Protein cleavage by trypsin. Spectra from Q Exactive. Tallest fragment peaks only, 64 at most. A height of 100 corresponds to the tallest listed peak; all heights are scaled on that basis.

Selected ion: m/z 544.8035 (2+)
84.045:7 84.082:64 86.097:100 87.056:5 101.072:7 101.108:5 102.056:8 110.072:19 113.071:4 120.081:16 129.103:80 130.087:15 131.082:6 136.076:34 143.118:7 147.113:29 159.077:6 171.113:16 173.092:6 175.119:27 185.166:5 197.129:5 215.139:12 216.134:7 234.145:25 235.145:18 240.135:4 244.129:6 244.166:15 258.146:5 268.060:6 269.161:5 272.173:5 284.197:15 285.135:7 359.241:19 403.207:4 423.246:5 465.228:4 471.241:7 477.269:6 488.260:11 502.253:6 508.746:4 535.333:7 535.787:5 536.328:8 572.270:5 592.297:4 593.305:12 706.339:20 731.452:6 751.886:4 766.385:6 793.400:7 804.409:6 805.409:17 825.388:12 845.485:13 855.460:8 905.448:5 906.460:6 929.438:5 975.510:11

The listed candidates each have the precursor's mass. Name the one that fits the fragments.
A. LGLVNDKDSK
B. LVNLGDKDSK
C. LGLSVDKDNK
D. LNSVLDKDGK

Candidate A. A count of matched b and y ions gives 12 for A, 7 for B, 7 for C and 3 for D.

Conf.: 99%
Annotated peaks: 84.082 [K-NH3 immonium] | 86.097 [L/I immonium] | 87.056 [N immonium] | 101.108 [K immonium] | 129.103 [y_1-H2O] | 130.087 [y_1-NH3] | 143.118 [a_2] | 147.113 [y_1] | 171.113 [b_2] | 216.134 [y_2-H2O] | 234.145 [y_2] | 284.197 [b_3] | 403.207 [y_7²⁺] | 477.269 [y_4] | 488.260 [y_9²⁺] | 592.297 [y_5] | 706.339 [y_6] | 805.409 [y_7] | 855.460 [b_8] | 975.510 [y_9]